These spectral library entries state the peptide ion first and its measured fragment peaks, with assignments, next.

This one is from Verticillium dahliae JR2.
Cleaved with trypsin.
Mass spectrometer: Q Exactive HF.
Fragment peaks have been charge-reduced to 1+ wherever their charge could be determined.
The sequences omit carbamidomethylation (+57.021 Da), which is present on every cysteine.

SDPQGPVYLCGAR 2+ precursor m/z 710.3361
101.071	1	imm. Q
110.072	2	?
115.087	19	?
129.102	3	?
136.076	4	imm. Y
143.118	2	?
147.112	1	?
155.082	1	internal GP
157.061	3	?
169.133	1	internal PV-CO
171.112	3	?
173.128	2	?
175.071	3	a2
175.119	7	y1
181.097	1	?
186.087	1	internal QG
197.129	1	internal PV
198.124	14	internal PQ-CO
199.108	1	?
203.065	2	b2
215.140	1	?
222.606	1	?
226.119	57	internal PQ
255.144	3	?
266.115	1	?
272.171	11	?
278.113	1	?
282.108	1	b3-H2O
283.140	15	internal PQG
300.120	1	b3
303.179	4	y3
317.145	4	?
337.186	3	?
341.145	1	internal DPQ
365.180	1	?
379.162	5	?
397.172	5	?
428.178	1	b4
450.199	3	?
456.290	1	?
463.207	10	y4
467.189	1	b5-H2O
479.259	3	internal PQGPV
485.201	7	b5
528.247	1	?
543.325	13	?
576.294	14	y5
599.325	2	?
610.838	1	?
642.324	1	internal PQGPVY
656.412	7	?
700.871	1	?
735.342	1	?
739.356	20	y6
763.338	3	?
793.467	4	?
838.421	3	y7
850.489	10	?
876.416	1	?
935.477	47	y8
951.549	7	?
952.526	1	?
992.498	100	y9
1022.569	1	?
1102.549	5	?
1103.534	6	y10-NH3
1104.517	1	?
1120.553	11	y10
1130.539	7	?
1182.571	3	?
1200.586	13	y11-NH3
1217.599	4	?
1217.609	27	y11
1249.587	2	?
1418.738	17	?
Estimated probability: 99%

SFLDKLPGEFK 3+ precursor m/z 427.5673
120.081	29	imm. F
129.102	39	y1-H2O
130.087	6	y1-NH3
141.102	3	?
144.081	2	?
147.113	9	y1
155.081	4	internal PG
162.092	10	?
175.120	3	?
183.113	2	?
186.124	7	?
187.072	1	internal GE
197.164	1	?
201.123	4	internal LD-CO
203.128	1	?
207.113	100	a2
209.092	2	?
225.123	1	?
226.118	10	?
229.119	3	internal LD
233.166	5	?
235.106	14	b2
242.185	1	internal KL
244.129	11	internal DK
276.170	2	y2-H2O
277.118	1	internal EF
284.124	12	internal PGE
294.181	22	y2
322.187	3	?
339.204	7	?
357.213	9	internal LDK
403.198	5	?
405.215	1	y3-H2O
431.189	9	?
435.272	1	?
442.301	4	?
449.203	2	?
452.286	7	?
463.220	1	b4
467.252	3	y8^2
470.298	11	internal LDKL
480.244	7	y4
528.296	6	?
559.204	1	?
559.289	2	y5-H2O
560.208	2	?
573.253	2	?
577.298	72	y5
627.382	1	?
690.382	14	y6
704.393	1	b6
818.477	7	y7
933.505	5	y8
1046.591	6	y9
Estimated probability: 99%

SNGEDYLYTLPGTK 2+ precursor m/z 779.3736
115.050	3	?
120.081	1	?
126.055	1	?
129.102	4	y1-H2O
130.087	1	y1-NH3
136.076	7	imm. Y
141.065	1	internal GT-H2O
141.103	1	?
147.113	3	y1
155.081	2	internal PG
157.061	7	?
159.076	3	internal GT
167.045	2	?
174.087	1	a2
175.119	4	?
185.055	6	b2-NH3
185.165	2	?
187.071	3	internal GE
201.124	1	?
202.082	17	b2
212.103	1	?
212.139	2	?
213.160	1	?
217.081	1	?
222.654	3	?
226.118	5	?
230.149	1	y2-H2O
241.093	3	b3-H2O
242.077	3	b3-NH3
242.187	2	?
248.159	5	y2
249.159	3	?
256.092	6	?
256.129	4	internal PGT
259.103	11	b3
272.172	13	?
274.105	8	?
279.097	3	internal DY
302.098	4	internal GED
305.181	3	y3
325.114	4	?
343.122	6	?
353.109	3	?
359.194	1	?
360.150	1	?
360.194	2	internal LYT-H2O
371.119	5	b4-NH3
378.204	1	internal LYT
381.104	3	?
384.224	9	y4-H2O
392.180	2	internal DYL
402.235	100	y4
442.278	1	?
450.128	3	?
468.139	7	?
485.161	5	b5-H2O
486.148	6	b5-NH3
497.307	1	y5-H2O
503.174	1	b5
515.319	14	y5
516.174	1	?
562.180	1	?
584.321	1	?
603.200	1	?
613.189	1	?
616.256	1	?
616.364	17	y6
621.213	2	?
631.199	2	?
648.229	1	b6-H2O
648.345	2	?
649.219	2	b6-NH3
649.346	5	?
656.307	1	?
666.232	1	b6
685.364	1	?
743.371	1	?
761.423	1	y7-H2O
762.293	2	b7-NH3
786.409	4	?
811.402	2	?
829.415	1	?
840.417	3	?
892.515	22	y8
901.447	4	?
1015.478	13	?
1022.553	15	?
1055.575	11	y9
1114.549	1	?
1170.597	10	y10
1171.582	16	?
1233.634	12	?
1299.628	2	y11
1330.697	9	?
1331.696	17	?
1332.682	1	?
1356.674	6	y12
1428.754	11	?
Estimated probability: 99%

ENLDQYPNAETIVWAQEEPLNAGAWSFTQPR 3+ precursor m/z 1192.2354
255.144	3	y2-NH3
258.108	4	internal QE
259.092	1	internal EE
272.172	37	y2
283.140	3	internal PNA
286.154	3	internal VW
311.171	1	?
314.142	1	?
325.187	7	internal PLN
329.145	3	internal AQE
339.166	6	b3-H2O
357.178	4	b3
369.145	4	?
386.182	4	internal WAQ
387.149	7	internal QEE
395.155	1	?
396.223	3	internal PLNA
400.230	7	y3
412.181	10	internal PNAE
454.192	5	b4-H2O
458.188	3	internal AQEE
471.212	3	?
495.216	8	?
501.280	8	y4
507.253	3	?
513.228	5	internal PNAET
515.224	3	internal WAQE
524.281	1	internal PLNAGA
582.250	4	b5-H2O
583.237	1	b5-NH3
598.318	1	?
600.258	4	b5
608.306	6	?
626.318	6	internal PNAETI
644.266	4	?
648.347	11	y5
707.370	3	?
708.361	2	?
718.304	1	?
725.388	8	?
728.294	1	?
729.271	1	?
735.379	26	y6
743.330	1	?
745.310	16	b6-H2O
763.327	14	b6
854.416	1	?
888.441	2	?
911.453	3	?
921.461	25	y7
982.485	5	?
992.493	9	y8
1027.438	2	b9-H2O
1045.470	1	b9
1049.516	41	y9
1110.544	1	?
1120.549	25	y10
1157.487	2	b10-NH3
1174.499	2	b10
1234.594	20	y11
1239.600	1	?
1240.559	1	?
1245.610	1	?
1257.542	1	b11-H2O
1275.552	2	b11
1347.663	4	y12
1351.607	1	?
1368.653	2	?
1369.638	1	?
1370.629	1	b12-H2O
1371.613	2	b12-NH3
1388.637	1	b12
1427.692	3	y13-NH3
1444.731	100	y13
1445.355	1	?
1470.672	1	b13-NH3
1487.693	4	b13
1553.046	1	?
1556.753	1	y14-NH3
1573.778	18	y14
1575.758	4	?
1702.828	12	y15
1704.818	1	?
1813.830	4	y16-NH3
1830.861	8	y16
1832.838	1	?
1901.890	9	y17
2087.974	2	y18
2088.953	3	?
2089.982	2	?
Estimated probability: 99%